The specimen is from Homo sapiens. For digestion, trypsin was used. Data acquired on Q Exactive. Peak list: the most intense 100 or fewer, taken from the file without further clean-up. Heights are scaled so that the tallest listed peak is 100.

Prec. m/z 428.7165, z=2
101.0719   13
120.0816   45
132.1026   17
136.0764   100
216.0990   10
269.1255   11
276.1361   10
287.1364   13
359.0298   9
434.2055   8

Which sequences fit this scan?
QSAFQYL - probable, 95%

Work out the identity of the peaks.
101.07,a1
120.08,imm(F)
132.10,y1
136.08,imm(Y)
216.10,b2
269.13,b3-H2O
276.14,FQ internal
287.14,b3
434.21,b4

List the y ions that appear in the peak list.
y1.